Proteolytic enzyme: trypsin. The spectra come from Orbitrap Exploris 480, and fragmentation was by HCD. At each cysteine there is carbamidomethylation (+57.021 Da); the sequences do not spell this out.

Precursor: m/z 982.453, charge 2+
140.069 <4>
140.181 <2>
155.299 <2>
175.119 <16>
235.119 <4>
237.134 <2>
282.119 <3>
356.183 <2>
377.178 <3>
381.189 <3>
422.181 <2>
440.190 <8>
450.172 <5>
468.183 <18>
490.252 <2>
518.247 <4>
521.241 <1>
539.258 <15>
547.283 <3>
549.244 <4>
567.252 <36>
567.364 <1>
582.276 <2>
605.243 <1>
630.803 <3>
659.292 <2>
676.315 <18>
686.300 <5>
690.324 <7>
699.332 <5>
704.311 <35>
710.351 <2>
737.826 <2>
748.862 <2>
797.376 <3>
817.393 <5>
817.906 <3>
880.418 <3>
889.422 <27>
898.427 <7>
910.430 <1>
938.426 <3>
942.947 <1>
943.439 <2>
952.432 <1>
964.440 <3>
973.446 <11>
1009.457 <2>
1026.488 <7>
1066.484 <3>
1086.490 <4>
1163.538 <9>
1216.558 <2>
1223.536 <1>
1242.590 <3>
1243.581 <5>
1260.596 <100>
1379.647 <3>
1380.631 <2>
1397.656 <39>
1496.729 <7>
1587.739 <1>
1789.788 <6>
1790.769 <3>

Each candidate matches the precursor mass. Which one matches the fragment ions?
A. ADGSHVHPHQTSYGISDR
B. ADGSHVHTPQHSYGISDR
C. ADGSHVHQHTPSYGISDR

It is A, ADGSHVHPHQTSYGISDR.

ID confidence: confident
Peak annotations:
y11: 1260.596
y12: 1397.656
b6: 567.252
b7: 704.311
y16++: 889.422
b5: 468.183
a7: 676.315
y1: 175.119
a6: 539.258
p-H2O++: 973.446
y10: 1163.538
a5: 440.190
y13: 1496.729
y9: 1026.488
y12-H2O++: 690.324
y8: 898.427
b17: 1789.788
y14++: 817.393
y12++: 699.332
b5-H2O: 450.172
b7-H2O: 686.300
y11-NH3: 1243.581
b6-H2O: 549.244
int HP: 235.119
y3: 377.178
b9: 938.426
int GSH: 282.119
int GSHV: 381.189
b10: 1066.484
y5: 547.283
y7: 797.376
y11++: 630.803
y11-H2O: 1242.590
y12-H2O: 1379.647
y8-H2O: 880.418
y6: 710.351
y10++: 582.276
int HV: 237.134
y13++: 748.862
b14++: 737.826
y12-NH3: 1380.631
y9-NH3: 1009.457
a9: 910.430
b15: 1587.739